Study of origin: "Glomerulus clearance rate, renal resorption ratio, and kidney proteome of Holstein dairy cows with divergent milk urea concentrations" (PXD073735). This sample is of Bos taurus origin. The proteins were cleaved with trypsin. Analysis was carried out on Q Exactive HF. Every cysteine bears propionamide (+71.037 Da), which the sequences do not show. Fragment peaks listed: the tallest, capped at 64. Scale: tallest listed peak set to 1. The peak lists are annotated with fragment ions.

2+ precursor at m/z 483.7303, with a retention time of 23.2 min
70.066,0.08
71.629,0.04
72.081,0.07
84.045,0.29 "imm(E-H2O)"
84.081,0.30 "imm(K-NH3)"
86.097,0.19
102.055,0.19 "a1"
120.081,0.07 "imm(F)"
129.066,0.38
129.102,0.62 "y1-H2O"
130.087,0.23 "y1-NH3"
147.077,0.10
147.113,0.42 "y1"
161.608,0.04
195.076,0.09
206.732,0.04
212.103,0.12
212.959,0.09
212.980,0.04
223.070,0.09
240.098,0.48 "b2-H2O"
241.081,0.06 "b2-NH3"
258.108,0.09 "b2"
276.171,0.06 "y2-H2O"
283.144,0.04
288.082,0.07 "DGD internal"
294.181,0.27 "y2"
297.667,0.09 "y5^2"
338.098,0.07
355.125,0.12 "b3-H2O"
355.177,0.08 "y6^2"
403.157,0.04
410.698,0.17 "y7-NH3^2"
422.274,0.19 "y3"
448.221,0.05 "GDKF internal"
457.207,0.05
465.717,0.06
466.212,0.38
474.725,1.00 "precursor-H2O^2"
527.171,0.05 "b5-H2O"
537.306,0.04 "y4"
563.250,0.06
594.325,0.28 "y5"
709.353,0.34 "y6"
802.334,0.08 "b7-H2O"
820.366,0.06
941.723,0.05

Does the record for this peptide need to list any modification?
No modification to report.

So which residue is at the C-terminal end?
Lysine, written K.

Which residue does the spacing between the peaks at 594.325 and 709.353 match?
The gap amounts to 115.028; the matching residue is aspartate (D) at residue mass 115.027.

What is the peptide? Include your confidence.
EQDGDKFK
Probability correct: 0.99
Other candidates: n/a

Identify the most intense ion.
m/z 474.725 = precursor-H2O^2; the whole peptide after loss of water.

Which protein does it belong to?
RBP2 protein (RBP2, A7MBG1), residues 44 to 51.